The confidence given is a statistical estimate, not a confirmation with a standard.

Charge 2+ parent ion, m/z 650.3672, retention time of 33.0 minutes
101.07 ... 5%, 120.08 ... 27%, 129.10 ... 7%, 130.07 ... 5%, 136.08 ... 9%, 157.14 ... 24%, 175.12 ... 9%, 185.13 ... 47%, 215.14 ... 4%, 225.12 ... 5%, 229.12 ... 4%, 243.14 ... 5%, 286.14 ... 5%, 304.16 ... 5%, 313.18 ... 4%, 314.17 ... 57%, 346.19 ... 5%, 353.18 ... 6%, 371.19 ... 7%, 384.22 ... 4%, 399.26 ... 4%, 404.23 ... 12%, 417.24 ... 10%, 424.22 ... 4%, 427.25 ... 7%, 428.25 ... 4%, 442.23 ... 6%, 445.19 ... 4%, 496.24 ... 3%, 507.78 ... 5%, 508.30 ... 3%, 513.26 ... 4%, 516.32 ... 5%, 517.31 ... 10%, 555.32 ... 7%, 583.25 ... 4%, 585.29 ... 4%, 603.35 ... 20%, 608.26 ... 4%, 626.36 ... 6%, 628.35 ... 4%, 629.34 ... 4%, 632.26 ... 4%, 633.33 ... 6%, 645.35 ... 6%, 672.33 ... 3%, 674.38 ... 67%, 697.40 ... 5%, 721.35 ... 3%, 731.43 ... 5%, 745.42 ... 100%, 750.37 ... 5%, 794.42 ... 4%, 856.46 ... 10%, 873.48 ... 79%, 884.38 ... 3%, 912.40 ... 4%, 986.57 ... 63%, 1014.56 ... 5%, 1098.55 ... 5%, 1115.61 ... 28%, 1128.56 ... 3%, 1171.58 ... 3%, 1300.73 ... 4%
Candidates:
1. LEAIQKAEELR - fairly confident, 95%
PTMs: none; Precursor error: +0.3 ppm; Matched intensity: 56%; Cleavages seen: 6 of 10; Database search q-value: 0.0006; Protein's organism: Cucumis melo; Neutral mass: 1298.720 Da; Residues the ladder does not order: L1-E2, K6-E8, E9-L10
Peak annotations:
- 101.07: Imm-Q
- 157.14: internal AI-CO
- 175.12: y1
- 185.13: internal AI
- 215.14: a2
- 225.12: b2-H2O
- 243.14: b2
- 314.17: b3
- 399.26: a4
- 417.24: y3
- 427.25: b4
- 442.23: internal EAIQ
- 555.32: b5
- 745.42: y6
- 856.46: y7-NH3
- 873.48: y7
- 986.57: y8

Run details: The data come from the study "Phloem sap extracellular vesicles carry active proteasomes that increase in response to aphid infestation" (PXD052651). organism=Cucumis melo var. momordica. Conditions of this sample: material: phloem sap extracellular vesicles. The peptides come from proteins digested with trypsin. Data acquired on TripleTOF 5600.